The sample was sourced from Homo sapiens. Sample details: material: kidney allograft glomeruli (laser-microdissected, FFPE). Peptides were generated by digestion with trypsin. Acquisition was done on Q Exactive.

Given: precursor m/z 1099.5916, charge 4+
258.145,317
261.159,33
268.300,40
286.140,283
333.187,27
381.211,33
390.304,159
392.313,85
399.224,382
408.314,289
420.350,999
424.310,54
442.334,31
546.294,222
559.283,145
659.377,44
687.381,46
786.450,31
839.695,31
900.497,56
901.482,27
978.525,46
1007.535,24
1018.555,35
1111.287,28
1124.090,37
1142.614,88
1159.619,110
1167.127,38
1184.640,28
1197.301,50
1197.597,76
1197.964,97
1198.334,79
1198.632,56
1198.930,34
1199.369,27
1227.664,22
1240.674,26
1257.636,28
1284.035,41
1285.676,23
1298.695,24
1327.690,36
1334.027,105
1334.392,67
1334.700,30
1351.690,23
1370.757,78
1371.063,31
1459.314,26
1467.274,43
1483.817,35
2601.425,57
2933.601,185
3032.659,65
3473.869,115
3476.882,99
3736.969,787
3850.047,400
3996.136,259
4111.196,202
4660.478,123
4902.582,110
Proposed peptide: [+57.0215]-DILFLFDGSANLVGQFPVVRDFLYKIIDELNVKPEGTR
Confidence: 35%
Runners-up: -
Observed mass: 4394.337 Da
Annotation: 333.187 y3+, 559.283 y5+, 687.381 y6+, 786.450 y7+, 900.497 y8+, 1142.614 y10+, 1257.636 y11+, 1483.817 y13+, 2601.425 y22+, 2933.601 y25+, 1467.274 y25++, 978.525 y25+++, 3032.659 y26+, 1197.301 y32+++, 3736.969 y33+, 3850.047 y34+, 1284.035 y34+++, 1370.757 y36+++, 286.140 b2+, 399.224 b3+, 546.294 b4+, 659.377 b5+, 381.211 b3-H2O+, 258.145 a2+, 261.159 int LF